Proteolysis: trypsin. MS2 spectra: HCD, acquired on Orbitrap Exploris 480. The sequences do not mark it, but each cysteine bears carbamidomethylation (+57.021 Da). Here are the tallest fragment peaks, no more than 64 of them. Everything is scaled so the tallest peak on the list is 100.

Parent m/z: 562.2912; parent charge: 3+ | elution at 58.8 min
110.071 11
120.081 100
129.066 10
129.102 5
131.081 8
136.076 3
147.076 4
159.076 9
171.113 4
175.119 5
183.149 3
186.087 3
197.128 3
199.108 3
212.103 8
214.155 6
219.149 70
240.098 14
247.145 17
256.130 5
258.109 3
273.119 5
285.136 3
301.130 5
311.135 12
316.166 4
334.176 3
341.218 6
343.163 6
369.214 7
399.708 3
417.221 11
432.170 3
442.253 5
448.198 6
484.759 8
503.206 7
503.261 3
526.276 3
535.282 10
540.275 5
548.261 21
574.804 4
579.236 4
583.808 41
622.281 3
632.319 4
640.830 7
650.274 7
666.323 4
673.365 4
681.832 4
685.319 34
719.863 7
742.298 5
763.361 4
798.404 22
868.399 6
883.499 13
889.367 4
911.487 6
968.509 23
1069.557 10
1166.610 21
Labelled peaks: y1 at 175.119, y4 at 417.221, y5 at 548.261, y6 at 685.319, y6^2 at 343.163, y7 at 798.404, y7^2 at 399.708, y8 at 911.487, y9 at 968.509, y9^2 at 484.759, y10 at 1069.557, y10^2 at 535.282, y11 at 1166.610, y11^2 at 583.808, y12^2 at 640.830, y14^2 at 719.863, b2 at 247.145, b3 at 334.176, y10-H2O^2 at 526.276, y11-H2O^2 at 574.804, y12-NH3^2 at 632.319, b3-H2O at 316.166, a2 at 219.149, int(SA-CO) at 131.081, int(SA) at 159.076, int(GL) at 171.113, int(AN) at 186.087, int(PT) at 199.108, int(NP) at 212.103, int(PTG) at 256.130, int(SAN) at 273.119, int(PTGL) at 369.214, imm H at 110.071, imm F at 120.081
Suggested sequence: FVSANPTGLLHMGNAR - 99%
Modifications: none
Theoretical neutral mass: 1683.8515 Da
Precursor mass error: +0.2 ppm
Share of listed intensity explained: 75%
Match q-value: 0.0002
Precursor neutral mass: 1683.852 Da
Peptide ends: one end was not made by the enzyme